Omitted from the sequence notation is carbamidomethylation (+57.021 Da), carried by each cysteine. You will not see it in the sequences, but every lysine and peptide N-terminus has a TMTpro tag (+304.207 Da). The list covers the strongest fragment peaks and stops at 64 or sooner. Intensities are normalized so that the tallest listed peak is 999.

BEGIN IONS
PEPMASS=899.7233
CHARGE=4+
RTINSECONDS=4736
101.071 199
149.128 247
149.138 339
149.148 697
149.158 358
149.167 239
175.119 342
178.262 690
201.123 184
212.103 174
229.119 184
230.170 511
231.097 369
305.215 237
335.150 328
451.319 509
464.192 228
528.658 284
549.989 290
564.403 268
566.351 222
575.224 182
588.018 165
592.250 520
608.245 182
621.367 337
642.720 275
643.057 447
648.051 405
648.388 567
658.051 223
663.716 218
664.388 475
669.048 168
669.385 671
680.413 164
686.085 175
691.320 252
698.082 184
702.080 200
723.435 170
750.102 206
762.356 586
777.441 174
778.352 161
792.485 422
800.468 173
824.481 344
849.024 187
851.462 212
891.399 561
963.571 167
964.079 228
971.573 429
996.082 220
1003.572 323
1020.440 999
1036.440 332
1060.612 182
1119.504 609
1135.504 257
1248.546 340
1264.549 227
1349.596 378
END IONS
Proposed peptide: KKM[+31.9898]ESDLTQLQTEVEEAVQECR
How sure: 85%
Runners-up: -
PTMs: dioxidation on M3
Elemental formula: C132[13C]21H258N34[15N]6O53S2
Calculated mass: 3594.8691 Da
Mass error: -1.4 ppm
Matched intensity: 33%
Protein match: Myosin-6 (Myh6, Q02566)
Location: 1730-1751
Fragment assignments: 175.119: y1, 335.150: y2, 464.192: y3, 592.250: y4, 691.320: y5, 762.356: y6, 891.399: y7, 1020.440: y8, 1119.504: y9, 1248.546: y10, 1349.596: y11, 1003.572: b9++, 669.385: b9+++, 575.224: y4-NH3, 101.071: Imm-Q, 305.215: cleaved tag

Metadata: This sample is of Mus musculus origin. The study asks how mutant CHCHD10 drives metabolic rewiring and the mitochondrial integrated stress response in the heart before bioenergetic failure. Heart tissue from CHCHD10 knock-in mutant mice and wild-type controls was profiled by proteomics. Sample conditions: material: heart. Digestion: trypsin. Instrument: Orbitrap Fusion Lumos, HCD.